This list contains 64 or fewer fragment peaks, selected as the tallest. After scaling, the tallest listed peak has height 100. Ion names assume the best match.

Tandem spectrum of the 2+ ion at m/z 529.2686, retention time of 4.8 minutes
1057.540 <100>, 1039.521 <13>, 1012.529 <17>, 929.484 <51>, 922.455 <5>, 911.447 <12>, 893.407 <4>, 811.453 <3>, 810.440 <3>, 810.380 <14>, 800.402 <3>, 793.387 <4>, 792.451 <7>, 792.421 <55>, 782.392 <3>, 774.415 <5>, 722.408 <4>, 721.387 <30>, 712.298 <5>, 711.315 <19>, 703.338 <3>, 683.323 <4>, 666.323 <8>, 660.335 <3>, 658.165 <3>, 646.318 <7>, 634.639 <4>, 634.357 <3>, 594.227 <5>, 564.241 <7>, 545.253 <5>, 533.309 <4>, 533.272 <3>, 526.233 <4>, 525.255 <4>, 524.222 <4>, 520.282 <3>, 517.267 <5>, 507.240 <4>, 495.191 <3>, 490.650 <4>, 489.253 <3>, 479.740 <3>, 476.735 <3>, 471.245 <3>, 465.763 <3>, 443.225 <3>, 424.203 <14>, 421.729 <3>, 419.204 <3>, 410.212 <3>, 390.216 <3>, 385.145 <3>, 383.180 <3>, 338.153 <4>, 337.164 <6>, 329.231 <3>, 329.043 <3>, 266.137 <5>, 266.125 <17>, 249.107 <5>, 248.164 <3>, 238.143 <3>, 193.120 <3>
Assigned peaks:
| m/z | ion |
|---|---|
| 248.164 | y2 |
| 533.309 | y5 |
| 634.357 | y6 |
| 721.387 | y7 |
| 792.421 | y8 |
| 929.484 | y9 |
| 266.125 | b2 |
| 337.164 | b3 |
| 424.203 | b4 |
| 525.255 | b5 |
| 711.315 | b7 |
| 810.380 | b8 |
| 774.415 | y8-18 |
| 911.447 | y9-18 |
| 507.240 | b5-18 |
| 893.407 | b9-18 |
| 683.323 | a7 |
| 782.392 | a8 |
| 1057.540 | precursor |
Candidate sequences:
* [+57.0215]-AHASTEGVTK - leaning, 65%
* AH[+57.0215]ASTEGVTK - doubtful, 25%
* none of these - doubtful, 10%
The peaks do not settle the modification site.

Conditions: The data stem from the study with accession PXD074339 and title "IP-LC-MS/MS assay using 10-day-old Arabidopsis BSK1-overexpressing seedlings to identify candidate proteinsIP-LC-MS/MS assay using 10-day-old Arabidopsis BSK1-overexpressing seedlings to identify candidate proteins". The sample was prepared from Arabidopsis thaliana. The study seeks proteins that interact with the kinase BSK1 in Arabidopsis. The sample: material: seedlings; time: 10 days; extract: anti-GFP immunoprecipitation. Protease for the digest: trypsin. Run on timsTOF Pro, fragmented with CID.